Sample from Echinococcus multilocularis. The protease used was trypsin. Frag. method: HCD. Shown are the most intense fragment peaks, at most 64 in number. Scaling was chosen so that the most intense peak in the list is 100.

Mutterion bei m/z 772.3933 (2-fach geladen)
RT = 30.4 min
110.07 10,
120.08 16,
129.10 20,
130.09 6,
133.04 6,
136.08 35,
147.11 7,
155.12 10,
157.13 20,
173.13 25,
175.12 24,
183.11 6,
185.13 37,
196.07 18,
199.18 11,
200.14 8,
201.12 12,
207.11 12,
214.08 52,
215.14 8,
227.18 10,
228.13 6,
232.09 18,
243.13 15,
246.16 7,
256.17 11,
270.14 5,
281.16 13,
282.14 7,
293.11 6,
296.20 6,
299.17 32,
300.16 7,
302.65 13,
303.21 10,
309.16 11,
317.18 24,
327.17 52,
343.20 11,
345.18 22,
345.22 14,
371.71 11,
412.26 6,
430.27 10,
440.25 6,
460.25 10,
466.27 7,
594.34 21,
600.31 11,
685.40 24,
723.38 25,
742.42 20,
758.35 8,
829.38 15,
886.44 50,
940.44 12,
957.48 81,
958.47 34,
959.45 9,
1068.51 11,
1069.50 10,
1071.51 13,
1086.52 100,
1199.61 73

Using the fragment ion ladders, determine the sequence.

The 2+ precursor at m/z 772.3933 corresponds to a neutral mass of 1542.772 Da.

From the C-terminus, the y series, with water plus one proton (19.018) as its origin:
y1 147.11: +128.09 = K
y2 303.21: +156.10 = R
y3 466.27: +163.06 = Y
y4 594.34: +128.07 = Q
y5 723.38: +129.04 = E
y6 886.44: +163.06 = Y
y7 957.48: +71.04 = A
y8 1086.52: +129.04 = E
y9 1199.61: +113.09 = L/I
MH+ - last y ion: 344.17 = an unread stretch

Starting from a proton (1.007), the b series reads from the N-terminus:
b 232.09: +231.08 = possibly A + C(+57.02)
b 345.18: +113.09 = L/I

These steps get as far as <231.08>LLEAYEQYRK, leaving the gaps open. I and L are not distinguished.

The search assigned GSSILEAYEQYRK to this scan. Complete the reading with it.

Gap 231.08 -> GSS (231.086)
Calculated mass 1542.768 Da; observed 1542.772 Da.

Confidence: very high, 99%
Ion assignments:
- 129.10: y1-H2O
- 130.09: y1-NH3
- 136.08: Y immonium
- 147.11: y1
- 173.13: internal SI-CO
- 183.11: internal SI-H2O
- 199.18: internal IL-CO
- 201.12: internal SI
- 214.08: b3-H2O
- 215.14: internal LE-CO
- 227.18: internal IL
- 232.09: b3
- 243.13: internal LE
- 293.11: internal YE
- 303.21: y2
- 317.18: a4
- 327.17: b4-H2O
- 345.18: b4
- 440.25: b5-H2O
- 466.27: y3
- 594.34: y4
- 600.31: y9++
- 723.38: y5
- 886.44: y6
- 957.48: y7
- 1068.51: y8-H2O
- 1069.50: y8-NH3
- 1086.52: y8
- 1199.61: y9